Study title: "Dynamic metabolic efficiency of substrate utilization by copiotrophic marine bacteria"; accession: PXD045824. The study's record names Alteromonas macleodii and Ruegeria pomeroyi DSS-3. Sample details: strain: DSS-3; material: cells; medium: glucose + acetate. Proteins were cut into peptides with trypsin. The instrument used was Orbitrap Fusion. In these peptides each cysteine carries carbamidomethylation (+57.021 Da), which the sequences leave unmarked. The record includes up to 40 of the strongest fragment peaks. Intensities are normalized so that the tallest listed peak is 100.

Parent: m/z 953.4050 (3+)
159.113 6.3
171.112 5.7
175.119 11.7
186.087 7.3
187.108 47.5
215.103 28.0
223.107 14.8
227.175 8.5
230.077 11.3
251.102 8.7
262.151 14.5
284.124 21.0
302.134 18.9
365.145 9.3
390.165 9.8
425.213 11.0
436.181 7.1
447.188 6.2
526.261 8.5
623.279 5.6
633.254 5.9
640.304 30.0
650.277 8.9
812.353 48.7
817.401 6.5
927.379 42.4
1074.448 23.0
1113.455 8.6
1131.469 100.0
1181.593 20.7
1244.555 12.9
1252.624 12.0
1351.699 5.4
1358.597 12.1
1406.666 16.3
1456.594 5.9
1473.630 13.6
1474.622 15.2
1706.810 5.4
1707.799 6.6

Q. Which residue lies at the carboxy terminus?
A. The residue is arginine (R).

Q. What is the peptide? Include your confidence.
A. DVSYNAADDTFSVDNLGFDGDNTYSR
Chance of being right: 99%

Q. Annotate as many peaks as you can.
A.
171.112	internal LG
175.119	y1
186.087	internal NA
187.108	a2
215.103	b2
223.107	internal SY-CO
230.077	internal DN
251.102	internal SY
262.151	y2
284.124	b3-H2O
302.134	b3
365.145	internal SYN
425.213	y3
436.181	internal SYNA
447.188	b4-H2O
526.261	y4
623.279	y5-NH3
633.254	b6-NH3
640.304	y5
650.277	b6
812.353	y7
927.379	y8
1074.448	y9
1113.455	y10-H2O
1131.469	y10
1244.555	y11
1358.597	y12
1456.594	y13-NH3
1473.630	y13
1474.622	y13 13C

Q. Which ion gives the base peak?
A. m/z 1131.469 corresponds to y10, i.e. the last 10 residues (GFDGDNTYSR), charge 1+.

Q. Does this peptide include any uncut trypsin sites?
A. No site was missed.

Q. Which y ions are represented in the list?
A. y1, y2, y3, y4, y5, y7, y8, y9, y10, y11, y12 and y13.

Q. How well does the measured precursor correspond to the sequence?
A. Theoretical m/z 953.4056; mass error -0.7 ppm.